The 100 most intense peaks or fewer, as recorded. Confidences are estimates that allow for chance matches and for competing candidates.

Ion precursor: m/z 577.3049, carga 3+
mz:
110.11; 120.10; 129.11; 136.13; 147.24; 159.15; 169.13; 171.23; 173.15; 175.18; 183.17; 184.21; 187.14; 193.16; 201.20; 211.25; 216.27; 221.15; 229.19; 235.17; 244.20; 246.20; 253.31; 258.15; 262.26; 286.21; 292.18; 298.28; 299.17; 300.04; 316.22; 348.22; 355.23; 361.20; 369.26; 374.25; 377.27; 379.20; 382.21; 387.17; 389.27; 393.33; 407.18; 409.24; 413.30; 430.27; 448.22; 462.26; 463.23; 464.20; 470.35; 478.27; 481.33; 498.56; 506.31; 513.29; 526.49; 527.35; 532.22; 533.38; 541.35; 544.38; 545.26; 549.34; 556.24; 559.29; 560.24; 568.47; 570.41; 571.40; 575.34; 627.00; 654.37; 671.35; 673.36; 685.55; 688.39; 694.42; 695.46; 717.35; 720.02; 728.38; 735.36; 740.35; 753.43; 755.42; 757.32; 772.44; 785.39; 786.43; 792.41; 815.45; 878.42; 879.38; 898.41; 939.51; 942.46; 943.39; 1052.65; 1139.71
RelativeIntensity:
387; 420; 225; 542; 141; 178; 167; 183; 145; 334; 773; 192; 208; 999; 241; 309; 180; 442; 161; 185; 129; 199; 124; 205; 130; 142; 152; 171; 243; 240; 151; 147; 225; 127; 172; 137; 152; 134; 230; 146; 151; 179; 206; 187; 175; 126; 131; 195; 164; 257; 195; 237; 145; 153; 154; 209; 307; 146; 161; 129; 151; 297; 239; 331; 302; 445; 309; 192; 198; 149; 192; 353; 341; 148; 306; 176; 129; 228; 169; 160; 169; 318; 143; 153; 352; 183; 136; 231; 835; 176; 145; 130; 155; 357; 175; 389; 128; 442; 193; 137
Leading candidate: GYAGELSLWVQHTLR (confidence 0.99)
Formula: C79H120N22O22
Precursor error: -1.1 ppm
Explained intensity: 28%
Cleavages seen: 10 of 14
Measured neutral mass: 1728.893 Da
Stretches of unproven order: G1-Y2, G4-E5, Q11-H12, T13-L14
Peak labels:
110.11 imm H
136.13 imm Y
159.15 imm W
175.18 y1
193.16 a2
221.15 b2
292.18 b3
377.27 y6++
389.27 y3
470.35 y7++
478.27 b5
526.49 y4 or y8++
570.41 y9++
627.00 y10++
654.37 y5
671.35 b12++
720.02 y12++
753.43 y6
755.42 y13++
939.51 y7
1052.65 y8
1139.71 y9

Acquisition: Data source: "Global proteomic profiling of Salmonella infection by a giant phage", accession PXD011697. Experimental condition: organism: Salmonella enterica serovar Typhimurium; material: cells; medium: M9CA medium with glucose. Peptides were generated by digestion with trypsin. Mass spectrometer used: Orbitrap Fusion Lumos. Expect fragment mass errors of up to 0.5 m/z.